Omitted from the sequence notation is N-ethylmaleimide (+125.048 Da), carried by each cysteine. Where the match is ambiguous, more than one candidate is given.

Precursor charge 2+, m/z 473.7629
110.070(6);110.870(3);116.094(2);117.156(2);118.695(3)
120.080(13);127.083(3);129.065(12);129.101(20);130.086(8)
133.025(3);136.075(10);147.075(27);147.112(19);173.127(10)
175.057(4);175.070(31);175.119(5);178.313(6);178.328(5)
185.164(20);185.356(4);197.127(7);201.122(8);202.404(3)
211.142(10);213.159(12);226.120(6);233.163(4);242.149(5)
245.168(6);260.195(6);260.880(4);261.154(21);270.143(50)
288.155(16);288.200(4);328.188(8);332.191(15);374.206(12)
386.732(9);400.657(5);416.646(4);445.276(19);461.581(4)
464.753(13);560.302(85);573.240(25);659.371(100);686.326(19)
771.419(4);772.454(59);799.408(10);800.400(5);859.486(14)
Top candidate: SSLVDLANK
Assignment confidence: 0.99
Other candidates: -
Modifications: none; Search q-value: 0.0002; Termini: one end was not made by the enzyme; Stretches of unproven order: none
Assignments:
110.070(6) <?>;110.870(3) <?>;116.094(2) <?>;117.156(2) <?>;118.695(3) <?>
120.080(13) <?>;127.083(3) <?>;129.065(12) <?>;129.101(20) <y1-H2O>;130.086(8) <y1-NH3>
133.025(3) <?>;136.075(10) <?>;147.075(27) <a2>;147.112(19) <y1>;173.127(10) <internal SL-CO>
175.057(4) <?>;175.070(31) <b2>;175.119(5) <?>;178.313(6) <?>;178.328(5) <?>
185.164(20) <internal LV-CO>;185.356(4) <?>;197.127(7) <?>;201.122(8) <internal SL>;202.404(3) <?>
211.142(10) <?>;213.159(12) <internal LV>;226.120(6) <?>;233.163(4) <?>;242.149(5) <?>
245.168(6) <?>;260.195(6) <?>;260.880(4) <?>;261.154(21) <y2>;270.143(50) <b3-H2O>
288.155(16) <b3>;288.200(4) <?>;328.188(8) <internal LVD>;332.191(15) <y3>;374.206(12) <?>
386.732(9) <y7^2>;400.657(5) <?>;416.646(4) <?>;445.276(19) <y4>;461.581(4) <?>
464.753(13) <p-H2O^2>;560.302(85) <y5>;573.240(25) <?>;659.371(100) <y6>;686.326(19) <?>
771.419(4) <?>;772.454(59) <y7>;799.408(10) <?>;800.400(5) <?>;859.486(14) <y8>

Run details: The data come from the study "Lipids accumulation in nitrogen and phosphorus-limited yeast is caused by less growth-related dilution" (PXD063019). Organisms in this study: Yarrowia lipolytica and Rhodotorula toruloides. The peptides come from proteins digested with trypsin. The data were collected using HCD fragmentation.